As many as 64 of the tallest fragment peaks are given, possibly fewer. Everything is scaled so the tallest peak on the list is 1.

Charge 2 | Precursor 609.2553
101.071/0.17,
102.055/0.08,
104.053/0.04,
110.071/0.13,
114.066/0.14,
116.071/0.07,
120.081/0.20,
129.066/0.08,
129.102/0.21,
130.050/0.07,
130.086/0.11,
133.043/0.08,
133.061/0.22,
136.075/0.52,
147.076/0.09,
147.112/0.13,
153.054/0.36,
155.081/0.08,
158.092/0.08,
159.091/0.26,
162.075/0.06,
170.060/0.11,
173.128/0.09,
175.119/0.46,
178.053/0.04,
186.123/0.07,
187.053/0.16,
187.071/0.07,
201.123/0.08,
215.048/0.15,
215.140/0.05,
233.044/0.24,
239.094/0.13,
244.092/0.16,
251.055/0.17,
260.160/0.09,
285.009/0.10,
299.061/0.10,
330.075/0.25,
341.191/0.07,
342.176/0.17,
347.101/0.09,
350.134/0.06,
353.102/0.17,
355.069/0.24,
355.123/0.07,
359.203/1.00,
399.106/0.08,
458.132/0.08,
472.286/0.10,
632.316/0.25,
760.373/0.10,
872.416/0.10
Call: C[+39.9949]ADQQC[+57.0215]IPSR
Probability correct: 75%
Alternative assignments: none of these (confidence 25%)
Neutral mass: 1216.496 Da
Peaks accounted for:
mz,ion
175.119,y1+
359.203,y3+
472.286,y4+
632.316,y5+
760.373,y6+
215.048,b2+
330.075,b3+
458.132,b4+
158.092,y1-NH3+
341.191,y3-H2O+
342.176,y3-NH3+
187.053,a2+
101.071,imm Q
133.043,imm C(cam)

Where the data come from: The biological source of the sample is Rattus norvegicus. The peptides come from proteins digested with trypsin.